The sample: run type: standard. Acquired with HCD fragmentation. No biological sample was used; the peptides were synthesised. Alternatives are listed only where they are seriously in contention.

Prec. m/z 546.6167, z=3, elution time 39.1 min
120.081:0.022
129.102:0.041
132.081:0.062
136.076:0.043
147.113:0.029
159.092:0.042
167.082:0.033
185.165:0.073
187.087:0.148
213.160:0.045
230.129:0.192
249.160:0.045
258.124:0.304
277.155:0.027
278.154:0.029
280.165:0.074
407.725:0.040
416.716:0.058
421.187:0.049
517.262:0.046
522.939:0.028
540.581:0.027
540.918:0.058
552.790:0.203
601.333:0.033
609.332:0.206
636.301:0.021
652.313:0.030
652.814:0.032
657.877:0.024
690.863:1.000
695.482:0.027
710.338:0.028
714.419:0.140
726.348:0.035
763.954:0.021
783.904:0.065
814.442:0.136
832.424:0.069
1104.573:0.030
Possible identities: {"AWYLGLDKEGQVMK": "90%"}
Formula: C75H116N18O21S | Monoisotopic mass: 1636.8283 Da | Precursor error: -0.0 ppm | Matched intensity: 65% | Cleavages seen: 6 of 13
Marked peaks:
120.081:0.022 [unassigned]
129.102:0.041 [y1-H2O]
132.081:0.062 [unassigned]
136.076:0.043 [imm Y]
147.113:0.029 [y1]
159.092:0.042 [imm W]
167.082:0.033 [unassigned]
185.165:0.073 [unassigned]
187.087:0.148 [unassigned]
213.160:0.045 [unassigned]
230.129:0.192 [a2]
249.160:0.045 [YL-CO internal]
258.124:0.304 [b2]
277.155:0.027 [YL internal]
278.154:0.029 [y2]
280.165:0.074 [unassigned]
407.725:0.040 [unassigned]
416.716:0.058 [unassigned]
421.187:0.049 [b3]
517.262:0.046 [unassigned]
522.939:0.028 [y13^3]
540.581:0.027 [unassigned]
540.918:0.058 [unassigned]
552.790:0.203 [y10^2]
601.333:0.033 [unassigned]
609.332:0.206 [y11^2]
636.301:0.021 [unassigned]
652.313:0.030 [unassigned]
652.814:0.032 [unassigned]
657.877:0.024 [unassigned]
690.863:1.000 [y12^2]
695.482:0.027 [unassigned]
710.338:0.028 [unassigned]
714.419:0.140 [unassigned]
726.348:0.035 [unassigned]
763.954:0.021 [unassigned]
783.904:0.065 [y13^2]
814.442:0.136 [unassigned]
832.424:0.069 [unassigned]
1104.573:0.030 [y10]